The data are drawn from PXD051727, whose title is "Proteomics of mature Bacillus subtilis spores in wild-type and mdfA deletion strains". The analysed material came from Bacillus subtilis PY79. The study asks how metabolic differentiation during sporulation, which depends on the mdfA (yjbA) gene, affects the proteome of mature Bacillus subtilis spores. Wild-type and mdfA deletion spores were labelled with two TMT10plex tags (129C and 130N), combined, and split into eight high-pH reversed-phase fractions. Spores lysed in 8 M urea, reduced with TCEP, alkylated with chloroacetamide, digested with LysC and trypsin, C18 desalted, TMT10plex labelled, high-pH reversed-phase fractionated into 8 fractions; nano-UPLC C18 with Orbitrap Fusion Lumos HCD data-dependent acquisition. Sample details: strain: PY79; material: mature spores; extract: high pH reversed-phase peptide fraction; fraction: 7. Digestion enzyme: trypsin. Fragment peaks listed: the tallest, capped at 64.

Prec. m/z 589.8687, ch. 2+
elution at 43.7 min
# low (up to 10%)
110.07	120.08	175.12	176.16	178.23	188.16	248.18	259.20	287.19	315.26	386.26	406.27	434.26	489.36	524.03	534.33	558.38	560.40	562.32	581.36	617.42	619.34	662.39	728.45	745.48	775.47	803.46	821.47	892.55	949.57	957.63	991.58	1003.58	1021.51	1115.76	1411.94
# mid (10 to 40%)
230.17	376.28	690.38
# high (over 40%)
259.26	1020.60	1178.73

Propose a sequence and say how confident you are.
{"[TMT6plex]-GFQGAIK[TMT6plex]": "99%"}

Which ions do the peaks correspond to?
120.08 [Imm-F] | 230.17 [whole tag] | 259.20 [a(1)] | 287.19 [b(1)] | 376.28 [y(1)] | 406.27 [a(2)] | 434.26 [b(2)] | 489.36 [y(2)] | 534.33 [a(3)] | 560.40 [y(3)] | 562.32 [b(3)] | 581.36 [p-NH3^2] | 617.42 [y(4)] | 619.34 [b(4)] | 662.39 [a(5)] | 690.38 [b(5)] | 728.45 [y(5)-NH3] | 745.48 [y(5)] | 775.47 [a(6)] | 803.46 [b(6)] | 892.55 [y(6)] | 1178.73 [p]

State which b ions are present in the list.
b1, b2, b3, b4, b5 and b6.